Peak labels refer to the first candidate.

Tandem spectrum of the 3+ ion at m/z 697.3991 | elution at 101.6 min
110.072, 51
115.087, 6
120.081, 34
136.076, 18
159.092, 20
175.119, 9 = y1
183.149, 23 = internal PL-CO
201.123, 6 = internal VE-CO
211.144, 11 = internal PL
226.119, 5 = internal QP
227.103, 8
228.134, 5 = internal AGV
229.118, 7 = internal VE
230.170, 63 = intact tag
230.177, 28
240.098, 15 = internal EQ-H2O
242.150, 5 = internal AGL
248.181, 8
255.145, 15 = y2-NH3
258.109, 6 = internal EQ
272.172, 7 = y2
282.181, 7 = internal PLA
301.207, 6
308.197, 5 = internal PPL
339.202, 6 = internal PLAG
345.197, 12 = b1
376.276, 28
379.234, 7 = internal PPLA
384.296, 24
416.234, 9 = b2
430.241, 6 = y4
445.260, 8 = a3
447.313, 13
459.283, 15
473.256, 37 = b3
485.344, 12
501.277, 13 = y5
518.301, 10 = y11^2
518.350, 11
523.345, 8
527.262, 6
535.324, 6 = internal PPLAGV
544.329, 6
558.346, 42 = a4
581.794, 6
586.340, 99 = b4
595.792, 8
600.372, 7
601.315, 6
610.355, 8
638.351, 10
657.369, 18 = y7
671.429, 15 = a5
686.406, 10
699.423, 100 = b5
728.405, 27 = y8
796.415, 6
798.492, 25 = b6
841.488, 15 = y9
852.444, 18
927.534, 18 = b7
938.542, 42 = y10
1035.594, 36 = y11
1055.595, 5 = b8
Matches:
- [TMT6plex]-DAGLLVEQPPLAGVAASPR - 99%
Modifications: a TMT 6/10/11-plex tag on the N-terminus | Theoretical neutral mass: 2089.1734 Da | Mass error: +1.0 ppm | Explained intensity: 66% | Bonds covered: 16 of 18 | Protein match: Nuclear factor of activated T-cells, cytoplasmic 2 (NFATC2, Q13469)

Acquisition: The sample was obtained from Homo sapiens. Recorded for this sample: run type: fraction series; material: cells; fraction: 4. Digestion enzyme: trypsin. The instrument in this experiment was Q Exactive HF; ions were fragmented by HCD.